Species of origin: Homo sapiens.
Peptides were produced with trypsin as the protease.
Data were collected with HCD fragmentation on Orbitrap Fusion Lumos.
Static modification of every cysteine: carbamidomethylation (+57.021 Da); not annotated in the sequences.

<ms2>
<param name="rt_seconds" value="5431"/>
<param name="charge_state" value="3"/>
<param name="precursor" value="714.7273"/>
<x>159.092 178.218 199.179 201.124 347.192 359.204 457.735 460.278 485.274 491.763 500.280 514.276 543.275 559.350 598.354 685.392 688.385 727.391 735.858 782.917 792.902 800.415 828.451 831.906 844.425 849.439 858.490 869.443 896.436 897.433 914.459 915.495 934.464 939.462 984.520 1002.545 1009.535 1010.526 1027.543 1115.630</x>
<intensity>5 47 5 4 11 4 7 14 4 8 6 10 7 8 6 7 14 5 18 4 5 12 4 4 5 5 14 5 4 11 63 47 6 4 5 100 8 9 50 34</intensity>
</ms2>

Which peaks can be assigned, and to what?
347.192 y3 +AEK; 460.278 y4 +L; 559.350 y5 +V; 688.385 y6 +E; 858.490 y8 +GL; 1002.545 y10 +SG; 1115.630 y11 +I; 485.274 b3 +K[GG]LE; 598.354 b4 +L; 685.392 b5 +S; 800.415 b6 +D; 914.459 b7 +N; 457.735 b7²⁺; 1027.543 b8 +I; 514.276 b8²⁺; 896.436 b7-H2O; 897.433 b7-NH3; 1009.535 b8-H2O; 1010.526 b8-NH3; 201.124 LS internal

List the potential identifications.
{"K[GG]LELSDNIISGGLEVLAEK": 0.99}

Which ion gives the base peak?
m/z 1002.545 is labelled y10, which refers to the last 10 residues (SGGLEVLAEK), charge 1+.

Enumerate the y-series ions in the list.
y3, y4, y5, y6, y8, y10 and y11.

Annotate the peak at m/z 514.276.
The signal at m/z 514.276 is annotated b8²⁺: the first 8 residues (KLELSDNI), charge 2+.